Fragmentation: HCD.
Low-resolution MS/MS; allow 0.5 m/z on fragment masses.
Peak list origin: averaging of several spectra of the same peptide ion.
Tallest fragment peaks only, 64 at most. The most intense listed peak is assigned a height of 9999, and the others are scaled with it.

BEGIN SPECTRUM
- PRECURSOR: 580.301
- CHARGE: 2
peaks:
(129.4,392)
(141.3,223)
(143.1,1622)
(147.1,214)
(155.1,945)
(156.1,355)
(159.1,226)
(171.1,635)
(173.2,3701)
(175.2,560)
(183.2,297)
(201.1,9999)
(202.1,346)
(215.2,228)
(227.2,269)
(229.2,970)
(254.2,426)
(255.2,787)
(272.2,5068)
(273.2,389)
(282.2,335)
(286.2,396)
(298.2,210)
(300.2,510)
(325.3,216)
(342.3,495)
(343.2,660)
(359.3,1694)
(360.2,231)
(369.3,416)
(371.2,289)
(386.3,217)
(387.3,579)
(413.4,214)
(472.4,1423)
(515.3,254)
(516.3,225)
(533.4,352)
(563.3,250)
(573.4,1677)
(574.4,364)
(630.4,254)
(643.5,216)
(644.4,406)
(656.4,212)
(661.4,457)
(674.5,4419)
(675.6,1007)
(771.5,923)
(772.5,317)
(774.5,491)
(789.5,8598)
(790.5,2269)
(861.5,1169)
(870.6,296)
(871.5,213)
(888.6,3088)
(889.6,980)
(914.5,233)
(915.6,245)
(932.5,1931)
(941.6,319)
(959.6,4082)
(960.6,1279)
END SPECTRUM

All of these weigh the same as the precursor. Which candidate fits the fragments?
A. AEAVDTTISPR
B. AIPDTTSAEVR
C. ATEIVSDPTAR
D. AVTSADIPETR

AEAVDTTISPR, labeled A.

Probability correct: 99%
Explained peaks:
y1: 175.2
y3: 359.3
y4: 472.4
y5: 573.4
y6: 674.5
y7: 789.5
y8: 888.6
y9: 959.6
b2: 201.1
b4: 371.2
y3-NH3: 342.3
y6-H2O: 656.4
y7-H2O: 771.5
y9-H2O: 941.6
b2-H2O: 183.2
a2: 173.2
a4: 343.2
b3 or y2: 272.2
y3 isotope: 360.2
y5 isotope: 574.4
y6 isotope: 675.6
y7 isotope: 790.5
y8 isotope: 889.6
y9 isotope: 960.6